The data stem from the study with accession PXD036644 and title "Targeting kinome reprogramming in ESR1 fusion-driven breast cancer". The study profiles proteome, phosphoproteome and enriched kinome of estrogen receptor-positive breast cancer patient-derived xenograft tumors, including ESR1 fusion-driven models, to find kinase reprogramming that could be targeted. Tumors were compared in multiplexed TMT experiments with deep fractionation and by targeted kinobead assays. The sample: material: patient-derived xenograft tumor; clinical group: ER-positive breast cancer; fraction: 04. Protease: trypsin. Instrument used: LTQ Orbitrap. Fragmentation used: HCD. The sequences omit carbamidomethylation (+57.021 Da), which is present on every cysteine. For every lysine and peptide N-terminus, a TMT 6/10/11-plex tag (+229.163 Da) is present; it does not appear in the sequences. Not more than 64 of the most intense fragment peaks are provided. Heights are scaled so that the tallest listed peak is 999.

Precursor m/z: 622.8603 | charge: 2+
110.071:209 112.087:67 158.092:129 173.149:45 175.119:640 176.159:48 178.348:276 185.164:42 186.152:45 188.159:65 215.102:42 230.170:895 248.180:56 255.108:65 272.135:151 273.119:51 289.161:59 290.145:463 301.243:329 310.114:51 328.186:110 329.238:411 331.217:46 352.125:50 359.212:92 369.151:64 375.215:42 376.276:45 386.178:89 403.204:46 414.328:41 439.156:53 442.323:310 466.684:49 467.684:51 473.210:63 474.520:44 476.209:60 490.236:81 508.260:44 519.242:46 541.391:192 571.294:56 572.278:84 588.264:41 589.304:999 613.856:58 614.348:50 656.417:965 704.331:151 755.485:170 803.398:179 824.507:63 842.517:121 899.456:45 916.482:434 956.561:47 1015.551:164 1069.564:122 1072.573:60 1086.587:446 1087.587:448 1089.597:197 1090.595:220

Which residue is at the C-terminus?
Arginine [R].

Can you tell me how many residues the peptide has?
The peptide is 9 residues long.

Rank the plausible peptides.
VLVDVSNNR [0.99]

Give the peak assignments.
Imm-R-NH3 = 112.087 | y1-NH3 = 158.092 | y1 = 175.119 | int VD = 215.102 | intact tag = 230.170 | y2-NH3 = 272.135 | y2 = 289.161 | a1 = 301.243 | int LVD = 328.186 | b1 = 329.238 | y3-NH3 = 386.178 | y3 = 403.204 | a2 = 414.328 | b2 = 442.323 | y4-NH3 = 473.210 | y4 = 490.236 | b3 = 541.391 | y5-H2O = 571.294 | y5-NH3 = 572.278 | y5 = 589.304 | prec-H2O 2+ = 613.856 | prec-NH3 2+ = 614.348 | b4 = 656.417 | y6 = 704.331 | b5 = 755.485 | y7 = 803.398 | b6-H2O = 824.507 | b6 = 842.517 | y8-NH3 = 899.456 | y8 = 916.482 | b7 = 956.561

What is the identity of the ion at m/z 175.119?
It is y1 at m/z 175.119: the last residue (R), charge 1+.

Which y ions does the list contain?
y1, y2, y3, y4, y5, y6, y7 and y8.

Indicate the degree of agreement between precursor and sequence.
Referenced to the computed m/z of 622.8616, the error is -2.2 ppm.

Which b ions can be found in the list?
b1, b2, b3, b4, b5, b6 and b7.